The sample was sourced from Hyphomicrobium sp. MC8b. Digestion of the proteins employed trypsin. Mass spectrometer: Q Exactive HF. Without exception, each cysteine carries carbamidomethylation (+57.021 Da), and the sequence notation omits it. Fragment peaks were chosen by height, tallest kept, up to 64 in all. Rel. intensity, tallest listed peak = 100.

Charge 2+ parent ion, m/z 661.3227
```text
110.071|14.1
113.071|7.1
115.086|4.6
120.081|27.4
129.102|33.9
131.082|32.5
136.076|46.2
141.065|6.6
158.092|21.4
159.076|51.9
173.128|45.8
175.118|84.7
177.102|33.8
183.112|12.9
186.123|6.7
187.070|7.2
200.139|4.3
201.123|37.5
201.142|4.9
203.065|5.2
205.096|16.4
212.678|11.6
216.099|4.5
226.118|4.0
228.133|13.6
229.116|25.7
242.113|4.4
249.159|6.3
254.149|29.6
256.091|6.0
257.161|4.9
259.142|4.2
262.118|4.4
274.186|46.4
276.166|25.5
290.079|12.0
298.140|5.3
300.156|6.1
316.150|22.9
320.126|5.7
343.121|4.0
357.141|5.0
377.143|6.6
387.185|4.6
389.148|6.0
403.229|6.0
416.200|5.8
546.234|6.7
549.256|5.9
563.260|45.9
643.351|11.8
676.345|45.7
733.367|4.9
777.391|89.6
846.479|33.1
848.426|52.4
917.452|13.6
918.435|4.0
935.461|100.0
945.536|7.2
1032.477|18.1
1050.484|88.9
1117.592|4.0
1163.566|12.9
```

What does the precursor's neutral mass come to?
First m/z − 1.00728, then × 2: 1320.631 Da.

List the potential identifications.
- ASLDSATLCEVR	confident

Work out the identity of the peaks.
131.082 -> a2; 141.065 -> b2-H2O; 158.092 -> y1-NH3; 159.076 -> b2; 173.128 -> internal-SL-CO; 175.118 -> y1; 183.112 -> internal-SL-H2O; 201.123 -> internal-SL; 203.065 -> internal-DS; 229.116 -> internal-LD; 254.149 -> b3-H2O; 257.161 -> y2-NH3; 274.186 -> y2; 290.079 -> internal-CE; 298.140 -> internal-SLD-H2O; 316.150 -> internal-SLD; 387.185 -> b4; 389.148 -> internal-CEV; 403.229 -> y3; 416.200 -> y7-NH3^2; 546.234 -> y4-NH3; 563.260 -> y4; 676.345 -> y5; 777.391 -> y6; 848.426 -> y7; 917.452 -> y8-H2O; 918.435 -> y8-NH3; 935.461 -> y8; 1032.477 -> y9-H2O; 1050.484 -> y9; 1163.566 -> y10

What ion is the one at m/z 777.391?
m/z 777.391 is identified as y6, representing the last 6 residues (TLCEVR), charge 1+.

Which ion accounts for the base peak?
The ion y8 accounts for m/z 935.461: the last 8 residues (SATLCEVR), charge 1+.

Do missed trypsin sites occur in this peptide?
No missed cleavages.

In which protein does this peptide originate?
Uncharacterized protein (SAMN04488557_2531, A0A1I7NKQ6, Hyphomicrobium facile), residues 95 to 106.